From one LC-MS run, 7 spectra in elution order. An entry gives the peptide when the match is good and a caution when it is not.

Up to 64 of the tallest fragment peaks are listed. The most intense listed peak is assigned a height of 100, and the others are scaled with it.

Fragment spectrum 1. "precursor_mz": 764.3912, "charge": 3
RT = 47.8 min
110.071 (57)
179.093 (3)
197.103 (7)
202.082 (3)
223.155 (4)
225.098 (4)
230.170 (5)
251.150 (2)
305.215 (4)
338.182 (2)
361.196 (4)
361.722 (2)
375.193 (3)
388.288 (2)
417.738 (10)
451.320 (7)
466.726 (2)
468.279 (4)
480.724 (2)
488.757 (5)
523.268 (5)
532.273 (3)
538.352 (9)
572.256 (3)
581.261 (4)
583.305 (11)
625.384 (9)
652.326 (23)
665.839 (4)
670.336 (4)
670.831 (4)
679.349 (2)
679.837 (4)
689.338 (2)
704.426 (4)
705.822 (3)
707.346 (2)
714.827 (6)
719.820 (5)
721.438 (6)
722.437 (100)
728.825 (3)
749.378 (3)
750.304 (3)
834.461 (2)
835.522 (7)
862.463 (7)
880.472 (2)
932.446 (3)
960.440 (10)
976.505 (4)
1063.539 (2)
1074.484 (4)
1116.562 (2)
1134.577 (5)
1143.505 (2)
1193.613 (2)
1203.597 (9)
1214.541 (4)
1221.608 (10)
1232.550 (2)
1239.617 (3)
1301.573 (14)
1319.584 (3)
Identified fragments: 451.320 [y1 +K[+304.2071]]; 538.352 [y2 +S]; 625.384 [y3 +S]; 722.437 [y4 +P]; 361.722 [y4^2+]; 835.522 [y5 +I]; 468.279 [b1 +[+304.2071]-Y]; 583.305 [b2 +D]; 750.304 [b3 +S[+79.9663]]; 960.440 [b5 +PI]; 1074.484 [b6 +N]; 1232.550 [b8 +SA]; 1319.584 [b9 +S]; 728.825 [b10^2+ +H]; 704.426 [y4-H2O]; 652.326 [b3-H3PO4]; 749.378 [b4-H3PO4]; 862.463 [b5-H3PO4]; 976.505 [b6-H3PO4]; 1063.539 [b7-H3PO4]; 1143.505 [b7-H2O]; 1134.577 [b8-H3PO4]; 1214.541 [b8-H2O]; 1221.608 [b9-H3PO4]; 1301.573 [b9-H2O]; 679.837 [b10-H3PO4^2+]; 719.820 [b10-H2O^2+]; 932.446 [a5]; 197.103 [int. SH-CO]; 202.082 [int. NS]; 223.155 [int. HI-CO]; 225.098 [int. SH]; 251.150 [int. HI]; 338.182 [int. SHI]; 110.071 [imm(H)]; 305.215 [tag ion]
Proposed peptide: [+304.2071]-YDS[+79.9663]PINSASHIPSSK[+304.2071]
Confidence: 99%
Modifications: a TMTpro tag on the N-terminus, phosphorylation on S3 and a TMTpro tag on K15
Elemental formula: C85[13C]14H158N21[15N]4O34P
Precursor error: +1.1 ppm
Matched intensity: 77%
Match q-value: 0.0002
Organism: Homo sapiens

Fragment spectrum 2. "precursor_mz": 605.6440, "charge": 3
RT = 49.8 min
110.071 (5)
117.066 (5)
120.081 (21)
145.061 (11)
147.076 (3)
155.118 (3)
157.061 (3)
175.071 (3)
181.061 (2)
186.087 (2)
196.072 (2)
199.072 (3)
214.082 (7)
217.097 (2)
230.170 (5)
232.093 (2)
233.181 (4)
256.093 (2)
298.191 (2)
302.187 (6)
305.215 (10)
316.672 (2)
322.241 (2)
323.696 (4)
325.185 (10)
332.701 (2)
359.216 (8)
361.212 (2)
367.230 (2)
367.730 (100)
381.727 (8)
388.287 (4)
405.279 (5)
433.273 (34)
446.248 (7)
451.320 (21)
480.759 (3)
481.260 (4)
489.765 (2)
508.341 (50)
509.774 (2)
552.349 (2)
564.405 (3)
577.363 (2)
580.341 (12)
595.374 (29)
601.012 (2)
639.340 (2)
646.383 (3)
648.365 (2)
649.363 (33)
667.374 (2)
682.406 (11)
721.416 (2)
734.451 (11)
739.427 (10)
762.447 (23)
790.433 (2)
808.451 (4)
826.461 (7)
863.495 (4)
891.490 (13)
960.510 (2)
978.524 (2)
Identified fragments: 451.320 [y1 +K[+304.2071]]; 508.341 [y2 +G]; 595.374 [y3 +S]; 298.191 [y3^2+]; 682.406 [y4 +S]; 739.427 [y5 +G]; 826.461 [y6 +S]; 433.273 [b1 +[+304.2071]-Q]; 580.341 [b2 +F]; 577.363 [y3-H2O]; 332.701 [y4-H2O^2+]; 721.416 [y5-H2O]; 361.212 [y5-H2O^2+]; 808.451 [y6-H2O]; 649.363 [b3-H3PO4]; 762.447 [b4-H3PO4]; 891.490 [b5-H3PO4]; 978.524 [b6-H3PO4]; 405.279 [a1]; 552.349 [a2]; 117.066 [int. SG-CO]; 145.061 [int. SG]; 147.076 [int. SS-CO]; 157.061 [int. SS-H2O]; 175.071 [int. SS]; 214.082 [int. SGS-H2O]; 232.093 [int. SGS]; 120.081 [imm(F)]; 305.215 [tag ion]
Proposed peptide: [+304.2071]-QFS[+79.9663]LESGSSGK[+304.2071]
Confidence: 99%
Modifications: a TMTpro tag on the N-terminus, phosphorylation on S3 and a TMTpro tag on K11
Elemental formula: C63[13C]14H126N15[15N]4O28P
Precursor error: -0.4 ppm
Matched intensity: 59%
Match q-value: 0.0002
Organism: Homo sapiens

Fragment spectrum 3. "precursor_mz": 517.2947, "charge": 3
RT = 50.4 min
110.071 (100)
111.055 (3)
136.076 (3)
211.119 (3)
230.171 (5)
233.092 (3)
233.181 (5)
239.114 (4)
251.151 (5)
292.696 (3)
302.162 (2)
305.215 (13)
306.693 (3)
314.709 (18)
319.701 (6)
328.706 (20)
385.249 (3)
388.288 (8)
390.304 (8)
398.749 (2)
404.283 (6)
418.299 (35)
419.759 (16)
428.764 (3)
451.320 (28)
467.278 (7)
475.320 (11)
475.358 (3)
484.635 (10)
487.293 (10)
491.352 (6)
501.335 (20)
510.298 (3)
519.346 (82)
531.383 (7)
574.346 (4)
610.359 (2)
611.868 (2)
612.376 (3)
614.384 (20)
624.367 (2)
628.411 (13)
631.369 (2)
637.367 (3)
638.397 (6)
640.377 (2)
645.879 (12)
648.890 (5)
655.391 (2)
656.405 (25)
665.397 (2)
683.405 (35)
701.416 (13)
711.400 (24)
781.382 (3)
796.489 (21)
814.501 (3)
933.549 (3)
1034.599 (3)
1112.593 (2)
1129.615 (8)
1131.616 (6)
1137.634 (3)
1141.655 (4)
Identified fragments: 451.320 [y1 +K[+304.2071]]; 614.384 [y2 +Y]; 781.382 [y3 +S[+79.9663]]; 418.299 [b1 +[+304.2071]-L]; 519.346 [b2 +T]; 656.405 [b3 +H]; 328.706 [b3^2+]; 385.249 [b4^2+ +L]; 683.405 [y3-H3PO4]; 796.489 [y4-H3PO4]; 398.749 [y4-H3PO4^2+]; 933.549 [y5-H3PO4]; 467.278 [y5-H3PO4^2+]; 1034.599 [y6-H3PO4]; 501.335 [b2-H2O]; 638.397 [b3-H2O]; 319.701 [b3-H2O^2+]; 419.759 [b5-H3PO4^2+]; 390.304 [a1]; 491.352 [a2]; 628.411 [a3]; 484.635 [precursor-H3PO4^3+]; 211.119 [int. TH-CO]; 239.114 [int. TH]; 251.151 [int. HL]; 110.071 [imm(H)]; 136.076 [imm(Y)]; 305.215 [tag ion]
Proposed peptide: [+304.2071]-LTHLS[+79.9663]YK[+304.2071]
Confidence: 99%
Modifications: a TMTpro tag on the N-terminus, phosphorylation on S5 and a TMTpro tag on K7
Elemental formula: C56[13C]14H115N12[15N]4O20P
Precursor error: +3.9 ppm
Matched intensity: 71%
Organism: Homo sapiens

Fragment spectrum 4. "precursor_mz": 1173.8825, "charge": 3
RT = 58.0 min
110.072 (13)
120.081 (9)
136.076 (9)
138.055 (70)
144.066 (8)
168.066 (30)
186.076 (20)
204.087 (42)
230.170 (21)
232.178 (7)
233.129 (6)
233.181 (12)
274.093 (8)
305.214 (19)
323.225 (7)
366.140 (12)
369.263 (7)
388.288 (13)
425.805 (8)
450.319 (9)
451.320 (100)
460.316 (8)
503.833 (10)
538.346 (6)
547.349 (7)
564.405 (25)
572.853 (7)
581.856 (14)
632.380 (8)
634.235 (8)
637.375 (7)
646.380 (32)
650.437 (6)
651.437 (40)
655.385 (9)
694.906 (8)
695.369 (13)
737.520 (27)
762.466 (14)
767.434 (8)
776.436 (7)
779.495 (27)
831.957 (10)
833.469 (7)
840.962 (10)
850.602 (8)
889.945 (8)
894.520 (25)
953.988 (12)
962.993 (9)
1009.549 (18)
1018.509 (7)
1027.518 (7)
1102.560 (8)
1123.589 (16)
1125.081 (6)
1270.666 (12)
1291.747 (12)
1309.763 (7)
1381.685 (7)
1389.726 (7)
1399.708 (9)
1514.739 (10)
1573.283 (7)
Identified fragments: 451.320 [y1 +K[+304.2071]]; 564.405 [y2 +I]; 651.437 [y3 +S]; 779.495 [y4 +Q]; 894.520 [y5 +D]; 1009.549 [y6 +D]; 1123.589 [y7 +N]; 1270.666 [y8 +F]; 1399.708 [y9 +E]; 1514.739 [y10 +D]; 737.520 [b1 +[+304.2071]-K[+304.2071]]; 369.263 [b1^2+]; 850.602 [b2 +L]; 425.805 [b2^2+]; 762.466 [y4-NH3]; 1381.685 [y9-H2O]; 460.316 [b3-H3PO4^2+]; 503.833 [b4-H3PO4^2+]; 547.349 [b5-H3PO4^2+]; 1309.763 [b7-H3PO4]; 1389.726 [b7-H2O]; 655.385 [b7-H3PO4^2+]; 695.369 [b7-H2O^2+]; 889.945 [b10-H3PO4^2+]; 120.081 [imm(F)]; 136.076 [imm(Y)]; 305.214 [tag ion]
Proposed peptide: [+304.2071]-K[+304.2071]LS[+79.9663]SSSEPY[+79.9663]EEDEFNDDQSIK[+304.2071]
Confidence: 55%
Other candidates: [+304.2071]-K[+304.2071]LS[+79.9663]SSS[+79.9663]EPYEEDEFNDDQSIK[+304.2071], probability 30%; [+304.2071]-K[+304.2071]LSS[+79.9663]SSEPY[+79.9663]EEDEFNDDQSIK[+304.2071], probability 5%
Same sequence; the site is what is uncertain.
Organism: Homo sapiens

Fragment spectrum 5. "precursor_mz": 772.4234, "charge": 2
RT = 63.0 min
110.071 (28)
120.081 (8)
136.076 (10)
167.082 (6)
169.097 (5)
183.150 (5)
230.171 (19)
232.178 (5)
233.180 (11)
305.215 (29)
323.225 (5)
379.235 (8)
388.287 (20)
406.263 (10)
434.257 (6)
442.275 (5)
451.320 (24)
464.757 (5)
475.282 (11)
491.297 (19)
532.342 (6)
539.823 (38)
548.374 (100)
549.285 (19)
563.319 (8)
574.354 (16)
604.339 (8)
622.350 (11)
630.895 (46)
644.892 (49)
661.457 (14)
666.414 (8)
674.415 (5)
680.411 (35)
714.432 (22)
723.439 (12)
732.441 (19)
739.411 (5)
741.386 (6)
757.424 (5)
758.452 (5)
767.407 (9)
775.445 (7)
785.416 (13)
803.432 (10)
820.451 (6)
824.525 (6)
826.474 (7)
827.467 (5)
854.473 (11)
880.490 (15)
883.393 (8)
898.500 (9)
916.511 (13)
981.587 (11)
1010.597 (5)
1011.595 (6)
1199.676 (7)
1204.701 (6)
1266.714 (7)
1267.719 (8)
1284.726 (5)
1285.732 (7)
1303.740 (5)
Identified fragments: 451.320 [y1 +K[+304.2071]]; 548.374 [y2 +P]; 661.457 [y3 +L]; 824.525 [y4 +Y]; 406.263 [b1 +[+304.2071]-T]; 883.393 [b4 +S[+79.9663]FY]; 475.282 [b2-H3PO4]; 622.350 [b3-H3PO4]; 785.416 [b4-H3PO4]; 898.500 [b5-H3PO4]; 723.439 [precursor-H3PO4^2+]; 120.081 [imm(F)]; 136.076 [imm(Y)]; 305.215 [tag ion]
Proposed peptide: [+304.2071]-TS[+79.9663]FYLPK[+304.2071]
Confidence: 98%
Modifications: a TMTpro tag on the N-terminus, phosphorylation on S2 and a TMTpro tag on K7
Elemental formula: C58[13C]14H113N10[15N]4O20P
Precursor error: -1.4 ppm
Matched intensity: 31%
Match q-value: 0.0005
Organism: Homo sapiens

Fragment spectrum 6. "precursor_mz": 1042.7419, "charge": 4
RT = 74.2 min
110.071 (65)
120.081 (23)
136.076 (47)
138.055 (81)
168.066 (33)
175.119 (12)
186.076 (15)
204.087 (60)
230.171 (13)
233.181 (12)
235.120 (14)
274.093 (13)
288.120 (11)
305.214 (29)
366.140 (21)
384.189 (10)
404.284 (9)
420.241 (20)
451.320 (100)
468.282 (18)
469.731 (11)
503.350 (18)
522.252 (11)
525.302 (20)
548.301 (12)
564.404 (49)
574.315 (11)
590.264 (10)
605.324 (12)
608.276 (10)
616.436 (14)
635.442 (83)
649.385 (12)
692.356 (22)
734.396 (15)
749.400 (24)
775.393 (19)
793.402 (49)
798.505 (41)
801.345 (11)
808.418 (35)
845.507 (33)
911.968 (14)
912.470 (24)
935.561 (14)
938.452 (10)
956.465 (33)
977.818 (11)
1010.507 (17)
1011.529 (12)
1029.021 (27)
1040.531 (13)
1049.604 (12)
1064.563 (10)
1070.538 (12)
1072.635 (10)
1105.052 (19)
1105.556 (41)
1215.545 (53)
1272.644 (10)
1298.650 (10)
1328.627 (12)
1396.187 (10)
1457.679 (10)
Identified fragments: 451.320 [y1 +K[+304.2071]]; 564.404 [y2 +L]; 635.442 [y3 +A]; 798.505 [y4 +Y]; 935.561 [y5 +H]; 468.282 [y5^2+]; 1049.604 [y6 +N]; 525.302 [y6^2+]; 911.968 [y12^2+]; 1029.021 [y14^2+ +PH]; 420.241 [b1 +[+304.2071]-D]; 548.301 [b2 +Q]; 605.324 [b3 +G]; 692.356 [b4 +S]; 793.402 [b5 +T]; 956.465 [b6 +Y]; 1215.545 [b9 +SGD]; 1328.627 [b10 +L]; 1457.679 [b11 +E]; 1070.538 [y15-H3PO4^2+]; 775.393 [b5-H2O]; 938.452 [b6-H2O]; 235.120 [int. PH]; 288.120 [int. SEA]; 110.071 [imm(H)]; 136.076 [imm(Y)]; 305.214 [tag ion]; 912.470 [y12^2+ isotope]
Proposed peptide: [+304.2071]-DQGSTYSGDLESEAVST[+79.9663]PHSWEEELNHYALK[+304.2071]
Confidence: 60%
Other candidates: [+304.2071]-DQGSTYSGDLES[+79.9663]EAVSTPHSWEEELNHYALK[+304.2071], probability 20%; [+304.2071]-DQGSTYSGDLESEAVS[+79.9663]TPHSWEEELNHYALK[+304.2071], probability 15%
Same sequence; the site is what is uncertain.
Organism: Homo sapiens

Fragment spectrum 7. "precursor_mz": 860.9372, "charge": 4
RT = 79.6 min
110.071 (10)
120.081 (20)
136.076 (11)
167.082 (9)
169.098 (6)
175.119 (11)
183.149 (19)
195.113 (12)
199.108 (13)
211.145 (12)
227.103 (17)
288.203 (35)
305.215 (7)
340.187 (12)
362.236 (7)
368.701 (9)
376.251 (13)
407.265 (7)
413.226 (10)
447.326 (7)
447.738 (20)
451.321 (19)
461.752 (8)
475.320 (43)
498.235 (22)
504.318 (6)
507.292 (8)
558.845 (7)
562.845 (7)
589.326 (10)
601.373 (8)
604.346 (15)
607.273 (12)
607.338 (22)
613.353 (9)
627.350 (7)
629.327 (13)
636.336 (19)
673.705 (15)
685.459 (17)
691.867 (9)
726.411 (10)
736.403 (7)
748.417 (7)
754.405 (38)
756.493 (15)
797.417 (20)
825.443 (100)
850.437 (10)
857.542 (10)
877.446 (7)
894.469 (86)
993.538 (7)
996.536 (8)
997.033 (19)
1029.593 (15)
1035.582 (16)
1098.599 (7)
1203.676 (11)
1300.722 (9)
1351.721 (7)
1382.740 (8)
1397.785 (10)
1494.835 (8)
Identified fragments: 175.119 [y1 +R]; 288.203 [y2 +L]; 629.327 [y5 +PED]; 797.417 [y7 +PA]; 894.469 [y8 +P]; 447.738 [y8^2+]; 993.538 [y9 +V]; 1203.676 [y11 +PL]; 1300.722 [y12 +P]; 1397.785 [y13 +P]; 1494.835 [y14 +P]; 376.251 [b1 +[+304.2071]-A]; 607.338 [b4 +SGS]; 754.405 [b5 +F]; 825.443 [b6 +A]; 1035.582 [b8 +PI]; 1351.721 [b11 +SQT]; 877.446 [y8-NH3]; 996.536 [y19-H3PO4^2+]; 589.326 [b4-H2O]; 736.403 [b5-H2O]; 726.411 [a5]; 169.098 [int. AP]; 183.149 [int. PI-CO]; 195.113 [int. PP]; 199.108 [int. TP]; 211.145 [int. PI]; 227.103 [int. PE]; 407.265 [int. PPLV]; 504.318 [int. PPPLV]; 601.373 [int. PPPPLV]; 607.273 [int. PPAPED]; 120.081 [imm(F)]; 305.215 [tag ion]; 997.033 [y19-H3PO4^2+ isotope]
Proposed peptide: [+304.2071]-ASGSFAPISQTPPSFS[+79.9663]PPPPLVPPAPEDLR
Confidence: 70%
Other candidates: [+304.2071]-ASGSFAPISQTPPS[+79.9663]FSPPPPLVPPAPEDLR, probability 20%; another sequence or form, probability 10%
Same sequence; the site is what is uncertain.
Organism: Homo sapiens

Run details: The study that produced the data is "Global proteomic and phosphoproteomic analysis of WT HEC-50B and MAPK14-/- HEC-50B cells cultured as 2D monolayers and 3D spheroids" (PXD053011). This sample is of Homo sapiens origin. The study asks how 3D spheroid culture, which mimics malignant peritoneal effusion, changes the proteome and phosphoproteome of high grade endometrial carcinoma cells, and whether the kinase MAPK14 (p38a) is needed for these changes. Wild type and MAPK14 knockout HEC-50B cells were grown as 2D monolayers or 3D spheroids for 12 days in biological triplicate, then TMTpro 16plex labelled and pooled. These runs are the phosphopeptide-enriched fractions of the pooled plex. The digestion used trypsin. Setup: Orbitrap Exploris 480, HCD.